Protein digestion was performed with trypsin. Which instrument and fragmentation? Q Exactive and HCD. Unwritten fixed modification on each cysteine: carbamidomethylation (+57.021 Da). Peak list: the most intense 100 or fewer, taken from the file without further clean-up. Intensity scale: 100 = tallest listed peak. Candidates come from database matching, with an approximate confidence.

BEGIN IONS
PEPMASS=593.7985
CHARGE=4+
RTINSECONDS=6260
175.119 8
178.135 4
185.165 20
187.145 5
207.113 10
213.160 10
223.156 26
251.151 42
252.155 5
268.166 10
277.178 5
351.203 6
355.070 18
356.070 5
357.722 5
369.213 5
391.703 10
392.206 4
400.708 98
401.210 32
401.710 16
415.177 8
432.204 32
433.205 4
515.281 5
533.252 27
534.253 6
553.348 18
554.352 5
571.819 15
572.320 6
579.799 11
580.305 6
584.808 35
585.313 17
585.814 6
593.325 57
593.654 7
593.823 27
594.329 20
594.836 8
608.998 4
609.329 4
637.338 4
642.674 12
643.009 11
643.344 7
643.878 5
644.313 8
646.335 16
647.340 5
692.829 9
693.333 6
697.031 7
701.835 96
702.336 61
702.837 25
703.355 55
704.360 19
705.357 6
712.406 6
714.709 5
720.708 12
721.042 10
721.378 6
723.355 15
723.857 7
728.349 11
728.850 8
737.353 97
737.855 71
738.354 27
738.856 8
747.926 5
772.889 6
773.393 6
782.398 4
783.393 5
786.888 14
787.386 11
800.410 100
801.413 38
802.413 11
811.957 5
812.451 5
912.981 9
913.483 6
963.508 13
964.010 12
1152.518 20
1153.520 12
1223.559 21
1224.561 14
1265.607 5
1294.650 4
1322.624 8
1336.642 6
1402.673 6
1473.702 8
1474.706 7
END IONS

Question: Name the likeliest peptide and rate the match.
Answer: HLSSVSRVYEEDAVPGLTPCR
Confidence: 0.99

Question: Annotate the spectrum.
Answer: 175.119 [y1] | 432.204 [y3] | 533.252 [y4] | 646.335 [y5] | 703.355 [y6] | 800.410 [y7] | 400.708 [y7^2+] | 251.151 [b2] | 515.281 [b9^2+] | 579.799 [b10^2+] | 1402.673 [b12] | 701.835 [b12^2+] | 1473.702 [b13] | 737.353 [b13^2+] | 786.888 [b14^2+] | 415.177 [y3-NH3] | 782.398 [y7-H2O] | 391.703 [y7-H2O^2+] | 692.829 [b12-H2O^2+] | 728.349 [b13-H2O^2+] | 223.156 [a2] | 268.166 [internal AVP] | 369.213 [internal PGLT] | 252.155 [b2 isotope] | 392.206 [y7-H2O^2+ isotope] | 401.210 [y7^2+ isotope] | 401.710 [y7^2+ 2nd isotope] | 433.205 [y3 isotope] | 534.253 [y4 isotope] | 580.305 [b10^2+ isotope] | 647.340 [y5 isotope] | 693.333 [b12-H2O^2+ isotope] | 702.336 [b12^2+ isotope] | 702.837 [b12^2+ 2nd isotope] | 704.360 [y6 isotope] | 705.357 [y6 2nd isotope] | 728.850 [b13-H2O^2+ isotope] | 737.855 [b13^2+ isotope] | 738.354 [b13^2+ 2nd isotope] | 738.856 [b13^2+ 3rd isotope] | 787.386 [b14^2+ isotope] | 801.413 [y7 isotope] | 802.413 [y7 2nd isotope] | 1474.706 [b13 isotope]

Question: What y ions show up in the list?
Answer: y1, y3, y4, y5, y6 and y7.

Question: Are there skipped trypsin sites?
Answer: After R7; 1 in total.

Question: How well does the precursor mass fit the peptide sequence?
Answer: A theoretical m/z of 593.7970 puts the error at +2.5 ppm.